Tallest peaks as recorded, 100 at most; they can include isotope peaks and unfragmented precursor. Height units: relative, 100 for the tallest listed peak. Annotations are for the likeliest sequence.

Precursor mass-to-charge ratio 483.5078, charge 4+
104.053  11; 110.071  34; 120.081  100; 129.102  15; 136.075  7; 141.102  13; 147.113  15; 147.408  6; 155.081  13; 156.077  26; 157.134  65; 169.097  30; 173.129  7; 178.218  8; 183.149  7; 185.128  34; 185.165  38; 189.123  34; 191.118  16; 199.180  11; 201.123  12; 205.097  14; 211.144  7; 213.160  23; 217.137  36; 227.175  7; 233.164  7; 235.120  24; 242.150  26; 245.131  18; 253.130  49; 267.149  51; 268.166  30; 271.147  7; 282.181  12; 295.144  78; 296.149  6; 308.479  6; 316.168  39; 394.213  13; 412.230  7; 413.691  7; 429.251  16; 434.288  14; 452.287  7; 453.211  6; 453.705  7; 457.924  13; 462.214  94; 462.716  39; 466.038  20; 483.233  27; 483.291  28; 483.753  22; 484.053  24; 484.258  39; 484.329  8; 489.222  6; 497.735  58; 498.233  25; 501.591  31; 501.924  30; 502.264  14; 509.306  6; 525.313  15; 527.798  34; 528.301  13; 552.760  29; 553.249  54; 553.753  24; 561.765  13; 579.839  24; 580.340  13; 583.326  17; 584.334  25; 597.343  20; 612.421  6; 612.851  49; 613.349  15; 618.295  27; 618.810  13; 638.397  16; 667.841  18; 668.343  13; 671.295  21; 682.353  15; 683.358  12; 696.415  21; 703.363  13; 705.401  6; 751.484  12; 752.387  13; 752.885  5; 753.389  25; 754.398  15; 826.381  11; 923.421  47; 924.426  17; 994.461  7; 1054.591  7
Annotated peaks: 104.053: immonium M; 110.071: immonium H; 156.077: y1; 157.134: a2; 185.128: b2; 235.120: y2-H2O; 253.130: y2; 268.166: int PAV; 282.181: int LPA; 308.479: y8+++; 316.168: b3; 413.691: y7++; 429.251: b4; 453.705: y8-NH3++; 462.214: y8++; 462.716: y8++ isotope; 489.222: y9-NH3++; 497.735: y9++; 498.233: y9++ isotope; 501.591: y14+++; 501.924: y14+++ isotope; 502.264: y14+++ 2nd isotope; 509.306: int PAVLQ; 553.249: y10-NH3++; 553.753: y10-NH3++ isotope; 561.765: y10++; 580.340: int PAVLQA; 597.343: b6; 618.295: y11++; 667.841: y12++; 668.343: y12++ isotope; 671.295: int PGNHQH; 696.415: b7; 703.363: y13++; 826.381: y7; 923.421: y8; 924.426: y8 isotope; 994.461: y9
Match: ALMLPAVLQAPGNHQHPH - almost certain
Chemical formula: C86H135N27O22S
Theoretical neutral mass: 1929.9996 Da
Mass error: +1.3 ppm
Intensity explained: 45%
Backbone bonds with an ion: 12 of 17
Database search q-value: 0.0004
Order not shown by the fragments: A1-L2, G12-H16

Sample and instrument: Conditions of this sample: run type: standard; material: synthetic tryptic peptide pool. Spectra were acquired by HCD fragmentation; the instrument was Orbitrap Fusion ETD. These are synthetic peptides, not a digest.